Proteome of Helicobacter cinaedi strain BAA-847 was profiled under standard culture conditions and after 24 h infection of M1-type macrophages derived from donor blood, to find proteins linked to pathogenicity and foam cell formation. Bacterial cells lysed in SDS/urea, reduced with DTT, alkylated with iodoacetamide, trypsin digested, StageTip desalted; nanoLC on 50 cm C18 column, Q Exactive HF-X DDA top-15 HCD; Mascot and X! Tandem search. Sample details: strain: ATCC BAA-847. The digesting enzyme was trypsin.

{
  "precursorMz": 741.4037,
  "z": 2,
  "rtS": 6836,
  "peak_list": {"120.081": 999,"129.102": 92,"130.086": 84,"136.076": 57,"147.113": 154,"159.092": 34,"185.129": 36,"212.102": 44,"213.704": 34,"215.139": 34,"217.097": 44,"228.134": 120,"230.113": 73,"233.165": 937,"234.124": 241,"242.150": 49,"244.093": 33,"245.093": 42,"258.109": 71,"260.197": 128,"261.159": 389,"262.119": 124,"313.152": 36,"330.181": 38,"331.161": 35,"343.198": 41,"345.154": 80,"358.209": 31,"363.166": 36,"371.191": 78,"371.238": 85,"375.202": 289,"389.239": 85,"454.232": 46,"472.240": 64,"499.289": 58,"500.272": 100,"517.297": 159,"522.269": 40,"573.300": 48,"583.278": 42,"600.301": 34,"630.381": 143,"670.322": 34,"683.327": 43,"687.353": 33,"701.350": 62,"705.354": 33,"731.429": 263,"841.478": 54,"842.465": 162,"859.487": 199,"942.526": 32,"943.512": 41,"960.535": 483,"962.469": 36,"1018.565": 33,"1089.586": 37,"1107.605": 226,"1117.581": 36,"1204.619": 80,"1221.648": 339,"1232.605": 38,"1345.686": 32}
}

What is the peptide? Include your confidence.
- FLNFTQTLQEIK | 99%

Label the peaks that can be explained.
imm F (120.081), a2+ (233.165), y8+ (960.535), b2+ (261.159), y10+ (1221.648), b3+ (375.202), y6+ (731.429), int NF-CO (234.124), y9+ (1107.605), y7+ (859.487), y7-NH3+ (842.465), y4+ (517.297), y1+ (147.113), y5+ (630.381), y2+ (260.197), int NF (262.119), int LN (228.134), y4-NH3+ (500.272), y1-H2O+ (129.102), y3+ (389.239), y1-NH3+ (130.086), int NFT-H2O (345.154), int LQE (371.191), int TQ (230.113), int QE (258.109), int TLQE (472.240), y4-H2O+ (499.289), y7-H2O+ (841.478), int LQ (242.150), int TQ-H2O (212.102), y8-NH3+ (943.512), int QTL (343.198), b4+ (522.269), y9-H2O+ (1089.586), int NFT (363.166), int TQT-H2O (313.152), int TQT (331.161), int TL (215.139), y8-H2O+ (942.526)